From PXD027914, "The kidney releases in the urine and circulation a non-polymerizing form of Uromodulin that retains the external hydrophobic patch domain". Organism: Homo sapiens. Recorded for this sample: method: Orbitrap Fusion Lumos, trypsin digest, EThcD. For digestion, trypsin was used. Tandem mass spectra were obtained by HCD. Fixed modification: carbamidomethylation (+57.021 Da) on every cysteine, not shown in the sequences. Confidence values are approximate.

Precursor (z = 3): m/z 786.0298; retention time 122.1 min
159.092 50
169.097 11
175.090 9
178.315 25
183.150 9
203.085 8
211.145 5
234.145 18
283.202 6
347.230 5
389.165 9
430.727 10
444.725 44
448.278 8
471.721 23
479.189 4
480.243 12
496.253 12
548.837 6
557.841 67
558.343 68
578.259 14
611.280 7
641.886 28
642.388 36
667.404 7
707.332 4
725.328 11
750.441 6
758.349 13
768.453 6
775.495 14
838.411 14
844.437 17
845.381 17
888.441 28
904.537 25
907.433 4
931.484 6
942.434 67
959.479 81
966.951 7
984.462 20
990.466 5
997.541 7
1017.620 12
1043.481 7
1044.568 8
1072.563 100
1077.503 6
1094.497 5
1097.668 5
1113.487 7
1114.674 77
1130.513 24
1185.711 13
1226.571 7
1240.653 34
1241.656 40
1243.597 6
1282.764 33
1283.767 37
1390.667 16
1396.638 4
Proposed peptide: MAWPEDHVFISTPSFN[Deamidated]YTGR (prob. 98%)
Elemental formula: C108H150N26O32S
Precursor mass error: +1.9 ppm
Cleavages seen: 11 of 19
Order taken from the database: M1-A2, P4-V8, Y17-R20
Interpreted peaks:
m/z 496.253: y4
m/z 611.280: y5
m/z 758.349: y6
m/z 845.381: y7
m/z 942.434: y8
m/z 471.721: y8++
m/z 1043.481: y9
m/z 1130.513: y10
m/z 1243.597: y11
m/z 1390.667: y12
m/z 984.462: y17++
m/z 1077.503: y18++
m/z 203.085: b2
m/z 389.165: b3
m/z 1113.487: b9
m/z 1226.571: b10
m/z 1396.638: b12-H2O
m/z 175.090: a2
m/z 479.189: PEDH internal
m/z 578.259: PEDHV internal
m/z 725.328: PEDHVF internal
m/z 159.092: W immonium